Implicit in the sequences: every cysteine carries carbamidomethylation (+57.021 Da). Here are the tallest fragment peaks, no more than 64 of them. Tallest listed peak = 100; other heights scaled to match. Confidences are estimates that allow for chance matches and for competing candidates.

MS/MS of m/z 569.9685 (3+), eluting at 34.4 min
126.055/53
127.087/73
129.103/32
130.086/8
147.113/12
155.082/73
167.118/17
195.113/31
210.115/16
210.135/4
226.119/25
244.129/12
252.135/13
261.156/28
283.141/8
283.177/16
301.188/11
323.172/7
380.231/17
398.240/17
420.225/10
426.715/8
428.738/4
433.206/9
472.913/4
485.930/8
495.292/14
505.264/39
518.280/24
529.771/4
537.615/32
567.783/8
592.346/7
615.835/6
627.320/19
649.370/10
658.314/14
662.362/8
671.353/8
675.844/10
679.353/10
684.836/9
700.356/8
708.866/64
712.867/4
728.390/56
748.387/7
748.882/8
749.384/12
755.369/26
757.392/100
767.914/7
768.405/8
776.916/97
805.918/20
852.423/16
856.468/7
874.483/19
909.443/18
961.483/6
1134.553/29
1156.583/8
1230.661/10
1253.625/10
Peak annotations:
147.113: y(1)
261.156: y(2)
433.206: y(4)
658.314: y(6)
755.369: y(7)
852.423: y(8)
426.715: y(8)++
909.443: y(9)
1134.553: y(11)
567.783: y(11)++
708.866: y(14)++
472.913: y(14)+++
757.392: y(15)++
505.264: y(15)+++
805.918: y(16)++
537.615: y(16)+++
195.113: b(2)
856.468: b(9)
428.738: b(9)++
129.103: y(1)-H2O
130.086: y(1)-NH3
244.129: y(2)-NH3
700.356: y(14)-NH3++
748.387: y(15)-H2O++
748.882: y(15)-NH3++
420.225: b(9)-NH3++
167.118: a(2)
252.135: internal-PPG
283.141: internal-PQG
283.177: internal-PGK
323.172: internal-PPQ
380.231: internal-PPGK
749.384: y(15)-NH3++ isotope
Candidates:
1) PPPPGKPQGPPPQGDNK [99%]
Mods: none | Chemical formula: C76H118N22O23 | Precursor mass error: +5.6 ppm | Explained intensity: 50% | Protein: Basic salivary proline-rich protein 2 (PRB2, P02812) | Order not shown by the fragments: P4-K6, P7-Q8, P12-Q13, G14-D15

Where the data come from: The origin of the sample is Homo sapiens. Recorded for this sample: material: stimulated saliva; extract: LysC and trypsin digest; method: nano-LC C18 reversed phase, Q Exactive HF, top12 DDA HCD. MS2 fragmentation method: HCD.